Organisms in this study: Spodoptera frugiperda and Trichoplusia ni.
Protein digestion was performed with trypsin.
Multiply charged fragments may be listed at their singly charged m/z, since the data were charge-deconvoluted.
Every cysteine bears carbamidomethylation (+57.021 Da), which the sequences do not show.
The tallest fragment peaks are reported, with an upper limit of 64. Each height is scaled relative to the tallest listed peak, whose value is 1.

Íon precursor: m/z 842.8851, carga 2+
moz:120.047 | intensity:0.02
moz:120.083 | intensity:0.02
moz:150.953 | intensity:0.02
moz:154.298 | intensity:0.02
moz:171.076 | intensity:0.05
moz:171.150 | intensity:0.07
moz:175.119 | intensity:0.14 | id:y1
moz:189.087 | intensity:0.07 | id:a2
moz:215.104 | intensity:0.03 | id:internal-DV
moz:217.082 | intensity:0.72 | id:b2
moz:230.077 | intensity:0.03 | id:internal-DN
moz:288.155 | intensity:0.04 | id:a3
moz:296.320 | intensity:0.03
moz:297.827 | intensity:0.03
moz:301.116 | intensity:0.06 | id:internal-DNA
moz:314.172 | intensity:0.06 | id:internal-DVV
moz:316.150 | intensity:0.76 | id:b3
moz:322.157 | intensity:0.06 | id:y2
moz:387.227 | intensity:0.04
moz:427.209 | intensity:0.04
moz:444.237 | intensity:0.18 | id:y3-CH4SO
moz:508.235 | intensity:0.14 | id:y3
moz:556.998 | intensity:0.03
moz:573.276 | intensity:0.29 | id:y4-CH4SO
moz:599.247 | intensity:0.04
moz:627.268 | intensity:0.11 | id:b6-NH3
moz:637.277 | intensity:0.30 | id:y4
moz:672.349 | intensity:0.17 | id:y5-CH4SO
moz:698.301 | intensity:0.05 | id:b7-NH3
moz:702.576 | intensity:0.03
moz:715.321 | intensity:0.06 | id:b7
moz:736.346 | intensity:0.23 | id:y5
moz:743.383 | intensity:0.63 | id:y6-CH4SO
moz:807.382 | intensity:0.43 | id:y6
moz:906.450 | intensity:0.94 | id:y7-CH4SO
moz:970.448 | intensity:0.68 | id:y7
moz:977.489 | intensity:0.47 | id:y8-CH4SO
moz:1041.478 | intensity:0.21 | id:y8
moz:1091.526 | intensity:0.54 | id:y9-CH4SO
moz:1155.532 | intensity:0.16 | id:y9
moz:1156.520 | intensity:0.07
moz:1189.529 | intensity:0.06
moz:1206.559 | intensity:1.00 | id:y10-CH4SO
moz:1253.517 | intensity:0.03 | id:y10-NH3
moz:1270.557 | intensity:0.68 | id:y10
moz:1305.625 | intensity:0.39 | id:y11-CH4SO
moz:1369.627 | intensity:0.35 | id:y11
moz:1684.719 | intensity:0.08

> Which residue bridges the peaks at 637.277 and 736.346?
The peaks are 99.069 apart, matching valine (V) with residue mass 99.068.

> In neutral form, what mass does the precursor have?
The expression (m/z − 1.00728) × 2 evaluates to 1683.756 Da.

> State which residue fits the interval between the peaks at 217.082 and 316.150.
The distance between the peaks is 99.068, which fits the residue mass of valine (V), 99.068.

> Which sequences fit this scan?
TDVVDNAYAVEWM(ox)R (near certain)

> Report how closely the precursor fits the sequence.
We calculate m/z 842.8854, so the error is -0.4 ppm.

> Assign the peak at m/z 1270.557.
The signal at m/z 1270.557 is annotated y10: the last 10 residues (DNAYAVEWMR), charge 1+.